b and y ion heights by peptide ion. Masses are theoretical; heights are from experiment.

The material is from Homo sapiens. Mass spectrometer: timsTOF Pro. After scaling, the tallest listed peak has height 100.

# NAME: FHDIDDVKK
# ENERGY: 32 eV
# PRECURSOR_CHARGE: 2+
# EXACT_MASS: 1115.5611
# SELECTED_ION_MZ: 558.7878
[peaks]
275.208|25 y2
285.135|62 b2
374.276|34 y3
400.162|8 b3
489.303|41 y4
513.246|19 b4
604.330|29 y5
628.273|36 b5
717.414|29 y6
743.299|62 b6
832.441|100 y7
842.368|16 b7
969.500|36 y8
970.463|75 b8

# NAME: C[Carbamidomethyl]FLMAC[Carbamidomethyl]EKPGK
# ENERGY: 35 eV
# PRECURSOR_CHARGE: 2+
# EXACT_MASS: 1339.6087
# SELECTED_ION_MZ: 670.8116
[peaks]
308.106|81 b2
421.190|100 b3
558.325|50 y5
718.355|98 y6
789.392|84 y7
920.433|50 y8
1033.517|91 y9

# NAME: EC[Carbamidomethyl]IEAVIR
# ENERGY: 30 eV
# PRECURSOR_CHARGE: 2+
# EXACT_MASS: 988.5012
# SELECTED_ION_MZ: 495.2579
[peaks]
288.203|22 y2
290.081|36 b2
387.271|43 y3
458.309|39 y4
532.207|39 b4
587.351|62 y5
700.435|100 y6
860.466|51 y7

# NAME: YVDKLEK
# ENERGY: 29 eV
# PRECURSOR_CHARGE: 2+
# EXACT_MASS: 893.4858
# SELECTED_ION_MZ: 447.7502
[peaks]
263.139|62 b2
276.155|51 y2
378.166|52 b3
389.239|70 y3
506.261|38 b4
517.334|70 y4
619.345|62 b5
632.361|73 y5
731.430|100 y6
748.388|32 b6